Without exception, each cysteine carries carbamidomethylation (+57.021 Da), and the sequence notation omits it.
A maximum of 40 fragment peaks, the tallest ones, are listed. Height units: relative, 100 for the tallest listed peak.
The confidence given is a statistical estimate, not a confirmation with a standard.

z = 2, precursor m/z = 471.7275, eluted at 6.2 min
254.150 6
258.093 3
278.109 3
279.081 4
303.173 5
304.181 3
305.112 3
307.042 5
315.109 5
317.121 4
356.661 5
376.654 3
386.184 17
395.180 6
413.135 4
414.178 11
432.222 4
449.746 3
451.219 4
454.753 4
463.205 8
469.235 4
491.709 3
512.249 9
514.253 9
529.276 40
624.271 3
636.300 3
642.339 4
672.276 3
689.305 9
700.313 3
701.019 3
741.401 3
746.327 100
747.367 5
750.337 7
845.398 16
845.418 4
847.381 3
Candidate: PVGCPEGAR (0.99)
Mods: only the fixed ones | Formula: C38H63N13O13S | Theoretical neutral mass: 941.4389 Da | Precursor mass error: +1.6 ppm | Matched intensity: 65% | Bonds covered: 6 of 8 | Protein match: Mucin-5AC (MUC5AC, P98088) | Precursor neutral mass: 941.440 Da | Cleavage: one end was not made by the enzyme
Ion assignments: 303.173 is y3, 432.222 is y4, 529.276 is y5, 689.305 is y6, 746.327 is y7, 845.398 is y8, 254.150 is b3, 414.178 is b4, 512.249 is y5-NH3, 672.276 is y6-NH3, 386.184 is a4, 258.093 is internal CP

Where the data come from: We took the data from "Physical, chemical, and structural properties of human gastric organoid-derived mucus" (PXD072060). Species listed for the study: Homo sapiens and Sus scrofa domesticus. Mucus proteins digested with S-Trap; nanoLC on a μPAC column (water/80% acetonitrile, 0.1% formic acid, 95 min gradient) with a Vanquish Neo coupled to a timsTOF Pro in PASEF mode. The protease here was trypsin. The instrument in this experiment was Bruker Daltonics timsTOF series.